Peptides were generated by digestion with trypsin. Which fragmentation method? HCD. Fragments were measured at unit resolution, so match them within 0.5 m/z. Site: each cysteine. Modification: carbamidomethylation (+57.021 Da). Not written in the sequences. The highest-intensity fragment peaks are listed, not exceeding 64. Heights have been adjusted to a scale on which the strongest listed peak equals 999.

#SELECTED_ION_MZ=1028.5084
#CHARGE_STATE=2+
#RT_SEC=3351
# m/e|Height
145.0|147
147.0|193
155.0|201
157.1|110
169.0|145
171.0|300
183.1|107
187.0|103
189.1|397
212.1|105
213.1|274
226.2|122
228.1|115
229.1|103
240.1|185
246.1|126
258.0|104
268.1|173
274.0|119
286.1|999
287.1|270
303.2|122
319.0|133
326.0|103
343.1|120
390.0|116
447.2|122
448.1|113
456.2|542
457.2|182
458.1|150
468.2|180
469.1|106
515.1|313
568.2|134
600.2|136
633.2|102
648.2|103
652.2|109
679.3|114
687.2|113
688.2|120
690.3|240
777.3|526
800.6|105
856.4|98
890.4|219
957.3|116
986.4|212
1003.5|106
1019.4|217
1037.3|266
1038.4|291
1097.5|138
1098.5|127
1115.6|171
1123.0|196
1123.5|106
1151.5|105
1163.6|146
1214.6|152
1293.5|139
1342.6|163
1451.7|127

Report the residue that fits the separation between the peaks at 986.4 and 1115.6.
It works out to 129.2, which fits glutamate (E) (residue mass 129.0).

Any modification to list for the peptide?
No, none.

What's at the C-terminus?
K, lysine.

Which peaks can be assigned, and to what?
147.0 is y1+; 246.1 is y2+; 515.1 is y5+; 687.2 is y7+; 986.4 is y10+; 1115.6 is y11+; 1214.6 is y12+; 1342.6 is y13+; 258.0 is b2+; 228.1 is y2-H2O+; 456.2 is y9-H2O++; 777.3 is y15-H2O++; 240.1 is b2-H2O+; 468.2 is b4-H2O+; 568.2 is b5-NH3+; 343.1 is a3+ or y3-H2O+; 1019.4 is precursor-H2O++

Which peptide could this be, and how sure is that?
QELDVEKVEGELGDGPDVK, 99%

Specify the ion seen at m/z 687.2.
The ion at m/z 687.2 is y7+, corresponding to the last 7 residues (GDGPDVK), charge 1+.